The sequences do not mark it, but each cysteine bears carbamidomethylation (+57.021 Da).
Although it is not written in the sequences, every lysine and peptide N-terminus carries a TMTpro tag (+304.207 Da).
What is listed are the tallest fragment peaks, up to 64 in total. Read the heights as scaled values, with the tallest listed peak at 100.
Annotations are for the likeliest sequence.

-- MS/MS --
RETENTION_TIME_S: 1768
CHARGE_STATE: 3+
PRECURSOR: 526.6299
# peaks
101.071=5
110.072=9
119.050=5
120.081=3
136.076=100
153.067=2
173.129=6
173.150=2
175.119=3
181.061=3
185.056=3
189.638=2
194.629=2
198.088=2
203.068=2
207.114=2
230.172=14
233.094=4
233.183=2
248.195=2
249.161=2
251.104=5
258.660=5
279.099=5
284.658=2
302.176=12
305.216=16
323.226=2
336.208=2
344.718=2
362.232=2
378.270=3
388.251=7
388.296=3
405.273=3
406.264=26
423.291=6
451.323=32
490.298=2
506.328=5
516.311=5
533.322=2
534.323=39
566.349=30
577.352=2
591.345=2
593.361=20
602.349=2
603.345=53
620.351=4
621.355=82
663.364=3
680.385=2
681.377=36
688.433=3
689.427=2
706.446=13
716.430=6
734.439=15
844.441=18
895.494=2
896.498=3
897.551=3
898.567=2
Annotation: 136.076 = imm. Y; 621.355 = b3; 603.345 = b3-H2O; 534.323 = b2; 681.377 = y3; 451.323 = y1; 566.349 = y2; 406.264 = b1; 593.361 = a3; 844.441 = y4; 305.216 = tag ion; 734.439 = b4; 706.446 = a4; 716.430 = b4-H2O; 279.099 = int(YD); 251.104 = int(YD-CO); 506.328 = a2; 516.311 = b2-H2O; 101.071 = imm. Q; 663.364 = y3-H2O; 378.270 = a1
Likeliest peptide: TQSIYDDK, high, 99%
Mass error: +5.4 ppm
Explained intensity: 78%
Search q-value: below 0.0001
Neutral mass: 1576.868 Da

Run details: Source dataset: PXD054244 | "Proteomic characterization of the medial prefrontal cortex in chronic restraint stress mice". Taxonomy: Mus musculus. The sample: material: medial prefrontal cortex. Digestion of the proteins employed trypsin. Instrument: Orbitrap Fusion Lumos.